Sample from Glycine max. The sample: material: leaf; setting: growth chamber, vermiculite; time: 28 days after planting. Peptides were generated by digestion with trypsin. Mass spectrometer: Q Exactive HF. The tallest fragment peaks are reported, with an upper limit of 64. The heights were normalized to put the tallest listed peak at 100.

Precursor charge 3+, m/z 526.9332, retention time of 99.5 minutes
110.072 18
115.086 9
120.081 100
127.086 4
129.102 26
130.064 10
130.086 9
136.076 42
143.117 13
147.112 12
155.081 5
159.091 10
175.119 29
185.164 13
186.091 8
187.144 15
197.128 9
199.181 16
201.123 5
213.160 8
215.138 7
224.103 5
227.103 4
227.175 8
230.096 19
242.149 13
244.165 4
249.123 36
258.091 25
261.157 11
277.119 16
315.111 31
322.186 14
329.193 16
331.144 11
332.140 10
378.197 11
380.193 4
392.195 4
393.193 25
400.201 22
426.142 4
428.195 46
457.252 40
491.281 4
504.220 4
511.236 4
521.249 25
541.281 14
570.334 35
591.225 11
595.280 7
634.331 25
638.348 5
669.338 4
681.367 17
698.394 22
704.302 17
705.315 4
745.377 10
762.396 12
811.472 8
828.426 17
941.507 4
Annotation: 175.12 (y1 +R), 393.19 (y3 +AM[Oxidation]), 521.25 (y4 +Q), 634.33 (y5 +L), 762.40 (y6 +Q), 277.12 (b2 +FE), 591.23 (b5 +PC[Carbamidomethyl]G), 704.30 (b6 +L), 329.19 (y3-CH4SO), 457.25 (y4-CH4SO), 504.22 (y4-NH3), 570.33 (y5-CH4SO), 698.39 (y6-CH4SO), 745.38 (y6-NH3), 249.12 (a2), 315.11 (internal PC[Carbamidomethyl]G), 331.14 (internal C[Carbamidomethyl]GL), 428.20 (internal PC[Carbamidomethyl]GL), 541.28 (internal PC[Carbamidomethyl]GLI), 669.34 (internal PC[Carbamidomethyl]GLIQ), 120.08 (imm(F))
Best match: FEPC[Carbamidomethyl]GLIQLQAM[Oxidation]R (90%)
Molecular formula: C68H111N19O20S2
Monoisotopic mass: 1577.7694 Da
Error: +5.3 ppm
Cleavages seen: 8 of 12
Measured neutral mass: 1577.778 Da
Order not shown by the fragments: F1-E2, P3-G5, A11-M12